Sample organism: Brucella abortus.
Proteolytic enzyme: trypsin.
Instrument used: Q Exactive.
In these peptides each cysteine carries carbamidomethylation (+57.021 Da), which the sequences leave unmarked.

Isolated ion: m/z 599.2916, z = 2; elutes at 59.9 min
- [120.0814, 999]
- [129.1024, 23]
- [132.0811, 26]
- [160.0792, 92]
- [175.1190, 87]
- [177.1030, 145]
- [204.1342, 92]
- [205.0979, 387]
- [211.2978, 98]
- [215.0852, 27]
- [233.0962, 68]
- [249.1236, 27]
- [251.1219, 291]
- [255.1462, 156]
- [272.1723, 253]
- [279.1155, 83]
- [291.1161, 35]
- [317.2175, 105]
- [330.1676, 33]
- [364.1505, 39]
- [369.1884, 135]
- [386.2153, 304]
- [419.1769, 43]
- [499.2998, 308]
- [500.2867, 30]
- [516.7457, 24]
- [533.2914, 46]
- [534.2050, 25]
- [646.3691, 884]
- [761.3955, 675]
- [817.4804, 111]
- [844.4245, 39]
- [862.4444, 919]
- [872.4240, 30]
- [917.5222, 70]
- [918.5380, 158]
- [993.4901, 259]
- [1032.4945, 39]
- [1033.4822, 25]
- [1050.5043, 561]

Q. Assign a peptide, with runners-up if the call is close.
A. FGMTDFINPR, very high

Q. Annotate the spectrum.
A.
175.1190  y1+ +R
272.1723  y2+ +P
386.2153  y3+ +N
499.2998  y4+ +I
646.3691  y5+ +F
761.3955  y6+ +D
862.4444  y7+ +T
993.4901  y8+ +M
1050.5043  y9+ +G
205.0979  b2+ +FG
255.1462  y2-NH3+
369.1884  y3-NH3+
1032.4945  y9-H2O+
1033.4822  y9-NH3+
516.7457  y9-H2O++
419.1769  b4-H2O+
534.2050  b5-H2O+
177.1030  a2+
215.0852  int MT-H2O
233.0962  int MT
364.1505  int TDF
120.0814  F immonium

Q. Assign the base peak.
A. m/z 120.0814 represents F immonium, namely the immonium ion of phenylalanine.

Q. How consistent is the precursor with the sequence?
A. Against the calculated m/z of 599.2897, the error is +3.2 ppm.

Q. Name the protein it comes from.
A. S-(hydroxymethyl)glutathione dehydrogenase (BruAb1_0127, Q57FP2), residues 230 to 239.